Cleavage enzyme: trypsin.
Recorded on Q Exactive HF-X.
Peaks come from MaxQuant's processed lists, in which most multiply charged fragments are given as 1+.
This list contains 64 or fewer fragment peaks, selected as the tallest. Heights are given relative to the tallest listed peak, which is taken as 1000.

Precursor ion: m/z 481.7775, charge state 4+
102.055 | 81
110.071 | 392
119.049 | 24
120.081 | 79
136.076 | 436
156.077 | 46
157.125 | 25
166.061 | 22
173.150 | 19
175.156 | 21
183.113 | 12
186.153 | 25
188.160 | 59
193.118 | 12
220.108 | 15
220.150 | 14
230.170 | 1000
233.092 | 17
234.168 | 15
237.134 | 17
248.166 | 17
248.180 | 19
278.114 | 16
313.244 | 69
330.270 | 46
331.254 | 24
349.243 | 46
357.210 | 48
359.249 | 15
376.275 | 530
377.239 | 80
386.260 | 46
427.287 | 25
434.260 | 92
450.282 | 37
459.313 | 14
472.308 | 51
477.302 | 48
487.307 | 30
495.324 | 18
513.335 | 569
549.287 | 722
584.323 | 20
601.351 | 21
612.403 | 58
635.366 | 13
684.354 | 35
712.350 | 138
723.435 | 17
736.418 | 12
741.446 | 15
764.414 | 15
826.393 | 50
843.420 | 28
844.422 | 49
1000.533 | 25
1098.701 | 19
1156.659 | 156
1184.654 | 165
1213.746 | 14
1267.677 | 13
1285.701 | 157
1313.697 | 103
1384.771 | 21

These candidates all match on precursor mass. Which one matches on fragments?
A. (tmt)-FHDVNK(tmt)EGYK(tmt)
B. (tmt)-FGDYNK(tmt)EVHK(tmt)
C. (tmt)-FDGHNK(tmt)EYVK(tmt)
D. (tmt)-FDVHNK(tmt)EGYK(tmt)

It is B, (tmt)-FGDYNK(tmt)EVHK(tmt).

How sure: firm, 99%
Ions assigned: immonium E (102.055), immonium H (110.071), immonium F (120.081), immonium Y (136.076), cleaved tag (230.170), internal VH (237.134), internal YN (278.114), a1 (349.243), y1-NH3 (359.249), y1 (376.275), b1 (377.239), b2 (434.260), internal K(tmt)E-CO (459.313), internal NK(tmt) (472.308), internal K(tmt)E (487.307), y2-H2O (495.324), y2 (513.335), b3 (549.287), internal NK(tmt)E (601.351), y3 (612.403), a4 (684.354), b4 (712.350), y4-H2O (723.435), y4 (741.446), internal YNK(tmt)E (764.414), b5 (826.393), y5 (1098.701)